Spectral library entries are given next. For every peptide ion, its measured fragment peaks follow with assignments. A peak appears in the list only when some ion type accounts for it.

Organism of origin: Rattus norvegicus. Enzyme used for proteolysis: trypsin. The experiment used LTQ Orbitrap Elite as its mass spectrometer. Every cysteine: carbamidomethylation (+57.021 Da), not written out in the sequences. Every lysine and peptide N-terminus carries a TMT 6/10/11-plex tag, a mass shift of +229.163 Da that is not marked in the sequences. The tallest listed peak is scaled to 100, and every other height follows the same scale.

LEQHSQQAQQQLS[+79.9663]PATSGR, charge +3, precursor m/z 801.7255
-----
[588.312 100] "y6"
[110.071 73] "imm. H"
[540.785 73] "b7^2"
[576.304 67] "b8^2"
[230.170 56] "tag ion"
[101.071 52] "imm. Q"
[600.355 50] "b3"
[412.727 46] "b5^2"
[770.415 41] "y8-H3PO4"
[737.414 41] "b4"
[175.119 38] "y1"
[369.211 36] "b4^2"
[476.755 34] "b6^2"
[824.446 29] "b5"
[657.333 29] "y7-H3PO4"
[472.297 28] "b2"
[467.751 23] "b6-H2O^2"
[898.472 22] "y9-H3PO4"
[319.172 22] "y3"
[420.221 21] "y4"
[257.125 20] "int. QQ"
[1225.630 19] "y12-H3PO4"
[640.339 18] "b9^2"
[403.722 16] "b5-H2O^2"
[491.261 14] "y5"
[567.304 14] "b8-H2O^2"
[343.255 13] "b1"
[232.140 13] "y2"
-----
Probability correct: 99%

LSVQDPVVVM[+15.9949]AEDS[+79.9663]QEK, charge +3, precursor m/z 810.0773
-----
[772.442 100] "b5"
[968.564 40] "b7"
[230.170 38] "tag ion"
[376.276 37] "y1"
[817.427 29] "y5-H3PO4"
[1067.631 23] "b8"
[657.415 23] "b4"
[505.319 21] "y2"
[1017.507 18] "y7-H3PO4"
[529.356 16] "b3"
[946.470 15] "y6-H3PO4"
[702.400 14] "y4-H3PO4"
[343.255 14] "b1"
[169.134 12] "int. PV-CO"
[940.569 10] "a7"
[197.129 9] "int. PV"
[869.496 9] "b6"
[430.287 8] "b2"
[247.112 8] "int. VM[+15.9949]"
[1166.703 6] "b9"
[633.379 6] "y3"
[409.217 5] "y5-H3PO4^2"
[244.093 5] "int. QD"
[219.080 5] "int. M[+15.9949]A"
[315.260 5] "a1"
[101.071 5] "imm. Q"
[511.345 5] "b3-H2O"
[296.197 5] "int. PVV"
[346.180 5] "int. VVM[+15.9949]"
[755.418 5] "b5-NH3"
[191.085 4] "int. M[+15.9949]A-CO"
[102.055 4] "imm. E"
[318.149 4] "int. VM[+15.9949]A"
[1115.486 4] "y7"
[1164.541 4] "y8-H3PO4"
-----
Probability correct: 99%

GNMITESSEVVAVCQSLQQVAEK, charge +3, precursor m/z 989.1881
-----
[576.356 100] "y3"
[1178.559 93] "b9"
[376.276 69] "y1"
[1277.627 63] "b10"
[645.361 63] "b4"
[675.425 59] "y4"
[803.484 53] "y5"
[1376.695 45] "b11"
[230.170 44] "tag ion"
[931.543 42] "y6"
[505.319 42] "y2"
[875.451 38] "b6"
[1447.733 36] "b12"
[746.408 34] "b5"
[1131.660 32] "y8"
[1419.751 30] "y10"
[962.484 30] "b7"
[289.097 29] "int. CQ"
[532.276 26] "b3"
[1044.628 21] "y7"
[1031.504 19] "b8-H2O"
[914.516 19] "y6-NH3"
[358.118 19] "int. CQS-H2O"
[102.056 19] "imm. E"
[1546.801 17] "b13"
[1049.515 17] "b8"
[376.129 16] "int. CQS"
[199.072 14] "int. ES-H2O"
[1259.727 13] "y9"
[786.456 13] "y5-NH3"
[217.082 12] "int. ES"
[133.043 12] "imm. C(cam)"
[1160.542 11] "b9-H2O"
[260.107 10] "int. VC"
[257.125 10] "int. QQ"
[1518.811 10] "y11"
[1589.853 9] "y12"
[101.072 9] "imm. Q"
[913.533 8] "y6-H2O"
[171.113 8] "int. VA"
[231.098 8] "int. TE"
[1150.565 7] "a9"
[785.472 7] "y5-H2O"
[331.145 7] "int. AVC"
-----
Probability correct: 99%

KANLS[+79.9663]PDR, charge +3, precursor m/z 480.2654
-----
[447.606 100] "p-H3PO4^3"
[175.119 63] "y1"
[477.810 30] "b5-H3PO4^2"
[387.198 27] "y3"
[386.758 24] "b3^2"
[230.170 20] "tag ion"
[583.851 20] "b7-H3PO4^2"
[112.087 8] "imm. R-NH3"
[443.299 8] "b4^2"
[158.092 7] "y1-NH3"
[370.172 6] "y3-NH3"
[294.217 6] "b1^2"
[329.736 5] "b2^2"
[569.303 4] "y5-H3PO4"
[754.388 3] "y7-H3PO4"
[683.346 3] "y6-H3PO4"
[456.219 3] "y4-H3PO4"
[273.120 3] "y2-NH3"
[526.337 3] "b6-H3PO4^2"
[772.510 2] "b3"
-----
Probability correct: 99%

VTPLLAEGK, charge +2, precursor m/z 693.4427
-----
[230.170 100] "tag ion"
[329.239 50] "b1"
[430.286 44] "b2"
[956.599 38] "y7"
[301.244 27] "a1"
[633.377 25] "y4"
[433.297 23] "y2"
[376.276 21] "y1"
[746.460 15] "y5"
[640.423 15] "b4"
[1057.649 15] "y8"
[562.340 14] "y3"
[753.507 9] "b5"
[953.588 7] "b7"
[402.291 6] "a2"
[312.192 6] "int. TPL"
[612.429 5] "a4"
[211.144 5] "int. PL"
[183.149 5] "int. PL-CO"
[859.548 4] "y6"
[725.511 4] "a5"
[824.544 4] "b6"
[199.107 3] "int. TP"
[684.939 3] "p-H2O^2 isotope"
[324.228 3] "int. PLL"
[684.435 3] "p-H2O^2"
-----
Probability correct: 99%